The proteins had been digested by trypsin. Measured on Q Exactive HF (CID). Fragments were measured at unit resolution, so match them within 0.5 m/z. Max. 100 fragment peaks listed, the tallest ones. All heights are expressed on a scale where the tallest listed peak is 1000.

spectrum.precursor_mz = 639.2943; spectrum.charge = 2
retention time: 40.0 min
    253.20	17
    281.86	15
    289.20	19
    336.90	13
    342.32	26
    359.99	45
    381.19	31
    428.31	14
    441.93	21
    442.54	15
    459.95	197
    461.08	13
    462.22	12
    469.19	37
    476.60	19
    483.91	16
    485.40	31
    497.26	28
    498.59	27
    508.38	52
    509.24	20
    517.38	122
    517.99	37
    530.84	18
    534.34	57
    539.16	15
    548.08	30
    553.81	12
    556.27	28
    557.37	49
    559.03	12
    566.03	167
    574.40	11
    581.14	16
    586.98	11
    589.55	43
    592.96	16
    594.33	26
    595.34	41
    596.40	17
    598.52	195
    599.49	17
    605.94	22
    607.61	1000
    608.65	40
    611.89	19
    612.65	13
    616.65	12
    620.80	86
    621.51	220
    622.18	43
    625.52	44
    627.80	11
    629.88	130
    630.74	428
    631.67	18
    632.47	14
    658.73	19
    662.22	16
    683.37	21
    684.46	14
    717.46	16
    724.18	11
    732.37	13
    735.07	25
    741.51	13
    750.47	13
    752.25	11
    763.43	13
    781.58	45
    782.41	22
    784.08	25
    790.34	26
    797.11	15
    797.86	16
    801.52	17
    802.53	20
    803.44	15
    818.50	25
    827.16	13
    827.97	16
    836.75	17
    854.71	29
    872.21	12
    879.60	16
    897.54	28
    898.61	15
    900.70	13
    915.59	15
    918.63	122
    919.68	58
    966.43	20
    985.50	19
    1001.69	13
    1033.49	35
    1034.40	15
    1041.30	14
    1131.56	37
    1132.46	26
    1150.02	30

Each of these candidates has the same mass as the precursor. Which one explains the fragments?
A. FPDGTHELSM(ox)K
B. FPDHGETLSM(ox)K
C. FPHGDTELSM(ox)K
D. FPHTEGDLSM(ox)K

Choice B, FPDHGETLSM(ox)K.

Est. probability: 99%
Fragment assignments:
mz,ion
381.19,y3
595.34,y5
781.58,y7
918.63,y8
459.95,y8^2+
1033.49,y9
517.38,y9^2+
566.03,y10^2+
497.26,b4
683.37,b6
897.54,b8
1131.56,b10
469.19,a4
630.74,precursor-H2O^2+
596.40,y5 isotope
782.41,y7 isotope
898.61,b8 isotope
919.68,y8 isotope
1034.40,y9 isotope
1132.46,b10 isotope